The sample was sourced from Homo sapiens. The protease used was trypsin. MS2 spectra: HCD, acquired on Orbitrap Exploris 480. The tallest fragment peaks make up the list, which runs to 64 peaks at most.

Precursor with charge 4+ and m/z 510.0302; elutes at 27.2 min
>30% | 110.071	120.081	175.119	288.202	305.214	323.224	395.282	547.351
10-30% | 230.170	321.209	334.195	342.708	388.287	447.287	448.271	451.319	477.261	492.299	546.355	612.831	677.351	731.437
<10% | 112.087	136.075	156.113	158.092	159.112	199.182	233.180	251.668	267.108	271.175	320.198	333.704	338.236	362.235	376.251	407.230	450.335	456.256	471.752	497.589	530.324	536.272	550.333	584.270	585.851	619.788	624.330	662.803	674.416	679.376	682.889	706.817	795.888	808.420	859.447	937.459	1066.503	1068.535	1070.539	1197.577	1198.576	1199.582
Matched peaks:
mz,ion
110.071,imm. H
288.202,y2
547.351,b2
305.214,tag ion
175.119,y1
677.351,y8²⁺
612.831,y7²⁺
334.195,b3-NH3²⁺
342.708,b3²⁺
333.704,b3-H2O²⁺
808.420,internal-EMK(+304.21)D
497.589,y9³⁺
407.230,b4²⁺
112.087,imm. R-NH3
158.092,y1-NH3
271.175,y2-NH3
536.272,b6²⁺
679.376,internal-MK(+304.21)D
530.324,b2-NH3
471.752,b5²⁺
Best hit: K(+304.21)NHEEEMK(+304.21)DLR
Assignment confidence: strong, 90%
Modifications: a TMTpro tag on K1 and a TMTpro tag on K8 | Elemental formula: C74[13C]14H147N21[15N]4O27S | Theoretical neutral mass: 2036.0970 Da | Intensity explained: 44% | Cleavages seen: 7 of 10 | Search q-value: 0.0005 | Species: Homo sapiens | Measured neutral mass: 2036.092 Da